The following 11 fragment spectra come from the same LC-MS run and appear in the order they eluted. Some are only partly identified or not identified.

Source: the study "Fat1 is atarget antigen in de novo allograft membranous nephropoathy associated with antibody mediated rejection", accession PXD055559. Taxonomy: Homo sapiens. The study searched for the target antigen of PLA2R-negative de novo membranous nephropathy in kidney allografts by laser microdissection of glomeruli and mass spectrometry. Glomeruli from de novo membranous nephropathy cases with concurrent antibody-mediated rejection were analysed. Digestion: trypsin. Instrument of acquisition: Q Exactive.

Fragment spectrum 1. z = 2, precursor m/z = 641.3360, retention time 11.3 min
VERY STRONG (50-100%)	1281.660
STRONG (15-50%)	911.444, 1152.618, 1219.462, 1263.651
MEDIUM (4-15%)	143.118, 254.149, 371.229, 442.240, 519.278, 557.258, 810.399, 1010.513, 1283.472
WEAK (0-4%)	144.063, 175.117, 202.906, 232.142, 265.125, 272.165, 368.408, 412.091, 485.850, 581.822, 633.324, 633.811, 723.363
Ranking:
1) EK[+14.0157]VTSGSTTTTR, moderate, 70%
2) E[+14.0157]KVTSGSTTTTR, very low, 20%
Source protein: Fibrinogen alpha chain (FGA, P02671)
Location: 447-458
Ion assignments (top candidate):
175.117 → y1
254.149 → b2-H2O
272.165 → b2
371.229 → b3
723.363 → y7
810.399 → y8
911.444 → y9
1010.513 → y10
1152.618 → y11
1281.660 → parent

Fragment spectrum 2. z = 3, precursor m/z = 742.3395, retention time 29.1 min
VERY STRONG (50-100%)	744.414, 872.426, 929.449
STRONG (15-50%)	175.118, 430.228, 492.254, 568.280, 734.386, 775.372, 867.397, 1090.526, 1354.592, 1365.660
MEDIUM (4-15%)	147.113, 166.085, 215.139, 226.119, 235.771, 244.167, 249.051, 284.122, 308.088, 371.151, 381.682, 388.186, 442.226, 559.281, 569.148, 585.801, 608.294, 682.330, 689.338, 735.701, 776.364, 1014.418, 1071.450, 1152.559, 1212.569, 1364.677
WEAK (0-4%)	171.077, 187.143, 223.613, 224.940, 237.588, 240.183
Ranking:
1) RGP[+15.9949]P[+15.9949]GAP[+15.9949]GEM[+15.9949]GPQGPPGEP[+15.9949]GFR, very low, 35%
2) none of these, moderate, 65%
Ion assignments:
171.077 → GP[+15.9949] internal
175.118 → y1
226.119 → PQ internal
284.122 → GP[+15.9949]P[+15.9949] internal
388.186 → y7++
492.254 → y4
568.280 → b6
775.372 → y7
867.397 → b9
872.426 → y8
929.449 → y9
1014.418 → b10
1071.450 → b11

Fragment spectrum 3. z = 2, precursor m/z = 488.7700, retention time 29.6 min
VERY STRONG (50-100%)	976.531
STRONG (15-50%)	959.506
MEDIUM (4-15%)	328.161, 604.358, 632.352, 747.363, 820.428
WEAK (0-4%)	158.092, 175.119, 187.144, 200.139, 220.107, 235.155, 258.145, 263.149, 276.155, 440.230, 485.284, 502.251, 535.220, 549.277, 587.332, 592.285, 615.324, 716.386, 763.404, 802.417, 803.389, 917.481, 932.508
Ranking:
1) RGTLGFP[+15.9949]GR, moderate, 75%
2) none of these, very low, 25%
Ion assignments:
158.092 → y1-NH3
175.119 → y1
328.161 → y3-NH3
485.284 → b5
549.277 → y5
604.358 → a6
615.324 → b6-NH3
632.352 → b6
763.404 → y7
802.417 → b8
803.389 → y8-NH3
820.428 → y8
976.531 → parent

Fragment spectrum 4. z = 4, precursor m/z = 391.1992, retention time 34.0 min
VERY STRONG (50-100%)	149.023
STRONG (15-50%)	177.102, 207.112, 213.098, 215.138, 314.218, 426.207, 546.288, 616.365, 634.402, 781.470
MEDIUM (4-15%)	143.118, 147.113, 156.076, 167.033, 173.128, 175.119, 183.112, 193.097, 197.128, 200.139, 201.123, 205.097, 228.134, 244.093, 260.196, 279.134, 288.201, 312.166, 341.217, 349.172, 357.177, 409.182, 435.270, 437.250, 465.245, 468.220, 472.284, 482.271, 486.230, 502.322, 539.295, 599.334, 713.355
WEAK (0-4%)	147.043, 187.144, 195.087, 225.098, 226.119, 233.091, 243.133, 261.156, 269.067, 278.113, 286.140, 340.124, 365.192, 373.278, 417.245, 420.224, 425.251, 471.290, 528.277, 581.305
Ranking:
1) K[+14.0157]GPQGYGFNLHSDK, high, 90%
Calculated monoisotopic mass: 1560.7685 Da
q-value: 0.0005
Source protein: Na(+)/H(+) exchange regulatory cofactor NHE-RF2 (NHERF2, Q15599)
Location: 156-169
Ion assignments:
147.113 → y1
183.112 → b2-NH3
200.139 → b2
349.172 → y3
425.251 → b4
465.245 → b5-NH3
468.220 → y4-H2O
482.271 → b5
486.230 → y4
581.305 → y5-H2O
713.355 → y6

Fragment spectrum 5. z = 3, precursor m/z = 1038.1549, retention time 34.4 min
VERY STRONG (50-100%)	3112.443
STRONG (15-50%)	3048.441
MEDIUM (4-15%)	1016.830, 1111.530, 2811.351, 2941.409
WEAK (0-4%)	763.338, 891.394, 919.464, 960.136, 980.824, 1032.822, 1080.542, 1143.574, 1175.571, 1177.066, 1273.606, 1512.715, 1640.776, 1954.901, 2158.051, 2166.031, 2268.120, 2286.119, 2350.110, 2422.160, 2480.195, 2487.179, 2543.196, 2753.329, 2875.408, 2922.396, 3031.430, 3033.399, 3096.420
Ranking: no confident match

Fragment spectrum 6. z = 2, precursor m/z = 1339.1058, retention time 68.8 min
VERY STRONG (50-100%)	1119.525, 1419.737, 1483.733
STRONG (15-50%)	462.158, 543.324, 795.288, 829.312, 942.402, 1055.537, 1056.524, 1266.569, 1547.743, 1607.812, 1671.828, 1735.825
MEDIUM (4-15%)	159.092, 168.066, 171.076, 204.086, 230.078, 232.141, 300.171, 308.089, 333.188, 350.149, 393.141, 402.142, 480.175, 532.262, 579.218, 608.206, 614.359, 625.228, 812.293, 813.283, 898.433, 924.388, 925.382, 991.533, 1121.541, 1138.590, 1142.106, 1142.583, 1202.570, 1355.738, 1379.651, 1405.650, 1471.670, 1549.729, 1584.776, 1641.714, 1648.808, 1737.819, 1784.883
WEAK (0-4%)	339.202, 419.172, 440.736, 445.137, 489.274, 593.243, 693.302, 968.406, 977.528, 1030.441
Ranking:
1) NDYSYWLSTPALM[+15.9949]PMNM[+31.9898]APITGR, low, 50%
2) NDYSYWLSTPALM[+15.9949]PM[+31.9898]NMAPITGR, very low, 35%
Source protein: Collagen alpha-3(IV) chain (COL4A3, Q01955)
Location: 1517-1539
Ion assignments (top candidate):
159.092 → immonium W
230.078 → b2
232.141 → y2
300.171 → WL internal
333.188 → y3
350.149 → YW internal
393.141 → b3
462.158 → b4-H2O
480.175 → b4
543.324 → y5
614.359 → y6
625.228 → b5-H2O
812.293 → b6-NH3
829.312 → b6
924.388 → b7-H2O
925.382 → b7-NH3
942.402 → b7
1119.525 → y10
1202.570 → y11-CH4SO
1266.569 → y11
1379.651 → y12
1483.733 → y14-CH4SO
1547.743 → y14
1648.808 → y15
1671.828 → y16-CH4SO
1735.825 → y16

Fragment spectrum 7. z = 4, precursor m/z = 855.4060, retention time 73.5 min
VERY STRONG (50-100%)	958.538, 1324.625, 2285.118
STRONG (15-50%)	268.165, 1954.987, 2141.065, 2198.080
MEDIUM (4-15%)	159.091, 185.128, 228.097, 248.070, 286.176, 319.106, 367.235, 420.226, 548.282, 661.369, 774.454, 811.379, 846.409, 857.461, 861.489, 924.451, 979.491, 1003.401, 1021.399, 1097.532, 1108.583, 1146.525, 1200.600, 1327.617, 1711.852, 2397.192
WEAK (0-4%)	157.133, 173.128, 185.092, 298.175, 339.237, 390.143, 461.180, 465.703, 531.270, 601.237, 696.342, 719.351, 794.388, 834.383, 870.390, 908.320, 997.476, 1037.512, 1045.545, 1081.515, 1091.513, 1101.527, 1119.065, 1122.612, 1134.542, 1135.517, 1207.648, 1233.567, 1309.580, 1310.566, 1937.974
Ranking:
1) SC[+57.0215]AAAGTEC[+57.0215]LISGWGNTK[+28.0313]SSGSSYPSLLQC[+57.0215]LK, moderate, 75%
2) none of these, very low, 25%
Ion assignments:
159.091 → immonium W
185.092 → PS internal
248.070 → b2
298.175 → PSL internal
319.106 → b3
390.143 → b4
420.226 → y3
461.180 → b5
548.282 → y4
601.237 → b7-H2O
661.369 → y5
774.454 → y6
861.489 → y7
908.320 → b9
958.538 → y8
1003.401 → b10-H2O
1021.399 → b10
1134.542 → y21-NH3++
1937.974 → y18-NH3
1954.987 → y18
2141.065 → y19
2198.080 → y20
2285.118 → y21

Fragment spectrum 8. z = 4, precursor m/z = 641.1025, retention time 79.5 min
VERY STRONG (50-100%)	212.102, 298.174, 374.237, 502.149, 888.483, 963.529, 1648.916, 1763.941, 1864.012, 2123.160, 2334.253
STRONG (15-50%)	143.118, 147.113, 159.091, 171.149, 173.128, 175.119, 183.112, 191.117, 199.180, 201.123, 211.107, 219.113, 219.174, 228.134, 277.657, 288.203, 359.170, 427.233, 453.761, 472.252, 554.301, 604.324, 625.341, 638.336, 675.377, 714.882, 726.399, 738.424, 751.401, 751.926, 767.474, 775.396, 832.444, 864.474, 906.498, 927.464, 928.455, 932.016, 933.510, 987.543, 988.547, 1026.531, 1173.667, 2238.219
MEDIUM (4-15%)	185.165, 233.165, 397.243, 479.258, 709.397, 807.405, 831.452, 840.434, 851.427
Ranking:
1) LNPNFLVDFGK[+14.0157]EPLGPALAHELR, moderate, 65%
2) LNPNFLVDFGKE[+14.0157]PLGPALAHELR, very low, 15%
3) LNPNFLVD[+14.0157]FGKEPLGPALAHELR, very low, 5%
4) none of these, very low, 15%
Source protein: Methanethiol oxidase (SELENBP1, Q13228)
Location: 438-460
Ion assignments (top candidate):
175.119 → y1
211.107 → b2-NH3
228.134 → b2
277.657 → y4++
288.203 → y2
359.170 → PNF internal
453.761 → y8++
472.252 → PNFL internal
554.301 → y4
625.341 → y5
738.424 → y6
932.016 → y17++
963.529 → y9
988.547 → y18++
1173.667 → y11
1648.916 → y15
1763.941 → y16
2123.160 → y19
2334.253 → y21

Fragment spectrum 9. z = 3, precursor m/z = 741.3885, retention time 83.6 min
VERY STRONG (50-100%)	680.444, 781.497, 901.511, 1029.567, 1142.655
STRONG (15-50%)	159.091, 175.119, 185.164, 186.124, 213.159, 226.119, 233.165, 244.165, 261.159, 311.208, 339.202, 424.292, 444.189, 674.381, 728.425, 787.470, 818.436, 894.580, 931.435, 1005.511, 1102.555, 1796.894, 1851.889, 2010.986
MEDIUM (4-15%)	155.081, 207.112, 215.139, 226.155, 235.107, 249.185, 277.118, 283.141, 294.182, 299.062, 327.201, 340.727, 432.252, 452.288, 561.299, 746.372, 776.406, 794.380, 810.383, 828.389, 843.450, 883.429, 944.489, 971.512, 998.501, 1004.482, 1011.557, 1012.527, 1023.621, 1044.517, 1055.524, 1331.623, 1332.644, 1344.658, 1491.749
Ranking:
1) VLNVSFAFELMQDGGLEKPK, very high, 99%
Calculated monoisotopic mass: 2221.1453 Da
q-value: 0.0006
Source protein: Alpha-parvin (PARVA, Q9NVD7)
Location: 324-343
Ion assignments:
185.164 → a2
213.159 → b2
226.155 → y2-H2O
244.165 → y2
327.201 → b3
728.425 → y7
746.372 → y13++
843.450 → y8
971.512 → y9
1005.511 → y18++
1102.555 → y10
1344.658 → y12
1491.749 → y13
1796.894 → y16

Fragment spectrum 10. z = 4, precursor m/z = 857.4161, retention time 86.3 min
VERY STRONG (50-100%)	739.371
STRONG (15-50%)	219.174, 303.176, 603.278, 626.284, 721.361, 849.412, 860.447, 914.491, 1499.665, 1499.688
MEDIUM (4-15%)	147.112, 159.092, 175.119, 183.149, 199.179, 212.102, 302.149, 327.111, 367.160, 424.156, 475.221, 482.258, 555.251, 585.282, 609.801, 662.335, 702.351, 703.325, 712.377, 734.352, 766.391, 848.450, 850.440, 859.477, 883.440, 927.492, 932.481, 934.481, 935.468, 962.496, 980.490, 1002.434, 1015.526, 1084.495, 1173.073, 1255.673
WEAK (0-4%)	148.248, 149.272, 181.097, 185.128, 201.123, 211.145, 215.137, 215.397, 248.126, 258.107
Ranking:
1) HSQTTAIPSC[+57.0215]PEGTVPLYSGFSFLFVQGN[+0.9840]QR, high, 85%
2) none of these, very low, 15%
Calculated monoisotopic mass: 3425.6350 Da
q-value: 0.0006
Source protein: Collagen alpha-3(IV) chain (COL4A3, Q01955)
Location: 1451-1481
Ion assignments:
175.119 → y1
183.149 → IP-CO internal
185.128 → AI internal
201.123 → TV internal
211.145 → IP internal
302.149 → y5++
303.176 → y2
475.221 → y4
555.251 → b5
603.278 → y5
626.284 → b6
702.351 → y6
721.361 → b7-H2O
739.371 → b7
849.412 → y7
962.496 → y8
980.490 → y17++

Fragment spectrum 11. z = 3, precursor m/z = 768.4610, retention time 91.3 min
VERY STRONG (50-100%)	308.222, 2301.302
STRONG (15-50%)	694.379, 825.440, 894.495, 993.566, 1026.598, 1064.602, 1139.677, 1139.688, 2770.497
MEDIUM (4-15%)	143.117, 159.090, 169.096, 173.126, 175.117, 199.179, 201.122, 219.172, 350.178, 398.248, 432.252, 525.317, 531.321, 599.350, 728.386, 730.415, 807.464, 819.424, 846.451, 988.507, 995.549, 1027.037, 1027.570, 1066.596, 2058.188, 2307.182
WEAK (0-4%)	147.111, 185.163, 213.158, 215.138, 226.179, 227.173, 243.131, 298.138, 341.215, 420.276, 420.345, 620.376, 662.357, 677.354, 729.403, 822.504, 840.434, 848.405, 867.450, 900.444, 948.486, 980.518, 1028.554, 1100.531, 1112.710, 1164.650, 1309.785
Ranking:
1) LLRPTLQFGLVAVSIYVGLSR via the M+1 peak, very high, 99%
Calculated monoisotopic mass: 2301.3573 Da
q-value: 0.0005
Source protein: Phospholipid phosphatase 1 (PLPP1, O14494)
Location: 197-217
Ion assignments:
175.117 → y1
199.179 → a2
227.173 → b2
341.215 → GLVA internal
432.252 → y4
531.321 → y5
677.354 → y6-NH3
694.379 → y6
807.464 → y7
822.504 → b7
894.495 → y8
993.566 → y9
1026.598 → b9
1064.602 → y10
1139.688 → b10
1309.785 → b12